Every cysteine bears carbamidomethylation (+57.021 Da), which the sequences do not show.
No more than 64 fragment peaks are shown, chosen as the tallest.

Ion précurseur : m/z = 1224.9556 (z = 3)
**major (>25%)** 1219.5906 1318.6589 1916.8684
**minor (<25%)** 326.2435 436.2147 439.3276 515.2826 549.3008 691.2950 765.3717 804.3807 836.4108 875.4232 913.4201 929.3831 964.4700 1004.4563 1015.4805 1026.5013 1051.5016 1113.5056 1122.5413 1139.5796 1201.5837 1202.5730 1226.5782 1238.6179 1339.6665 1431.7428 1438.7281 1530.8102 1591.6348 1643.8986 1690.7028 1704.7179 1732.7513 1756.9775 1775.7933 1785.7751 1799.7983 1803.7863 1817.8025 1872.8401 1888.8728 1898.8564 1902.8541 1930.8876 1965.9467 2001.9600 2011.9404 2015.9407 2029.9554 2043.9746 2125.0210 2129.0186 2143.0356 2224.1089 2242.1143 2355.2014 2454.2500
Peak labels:
436.21  y4+
549.30  y5+
765.37  y7+
836.41  y8+
964.47  y9+
1051.50  y10+
1122.54  y11+
1219.59  y12+
1318.66  y13+
1431.74  y14+
1530.81  y15+
1643.90  y16+
1756.98  y17+
691.30  b6+
804.38  b7+
875.42  b8+
1004.46  b9+
1732.75  b15+
1803.79  b16+
1916.87  b17+
2029.96  b18+
1015.48  b18++
2143.04  b19+
2242.11  b20+
2355.20  b21+
2454.25  b22+
1201.58  y12-H2O+
1202.57  y12-NH3+
1785.78  b16-H2O+
1898.86  b17-H2O+
1965.95  b18-CH4SO+
2011.94  b18-H2O+
2125.02  b19-H2O+
2224.11  b20-H2O+
1775.79  a16+
1888.87  a17+
2001.96  a18+
326.24  int LLV
439.33  int ILLV
Peptide matches:
* IVDESM[+15.9949]IAEYAQHNDAILLVIVPASQASEISSSR	0.99
Molecular formula: C158H258N42O56S; Calculated monoisotopic mass: 3671.8353 Da; Precursor error: +2.6 ppm; Cleavages seen: 19 of 33; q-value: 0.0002; Stretches of unproven order: I1-M6, Y10-D15, S28-E29, S31-R34

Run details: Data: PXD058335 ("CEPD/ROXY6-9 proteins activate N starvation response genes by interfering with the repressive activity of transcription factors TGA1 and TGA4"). This one is from Arabidopsis thaliana. Conditions of this sample: strain: Col-0; material: root; treatment: biotin 150 µM, 1 h; extract: streptavidin pull-down of biotinylated proteins. Protease: trypsin. Tandem mass spectra were obtained on Q Exactive HF. Charge deconvolution was applied to those fragments whose charge was readable.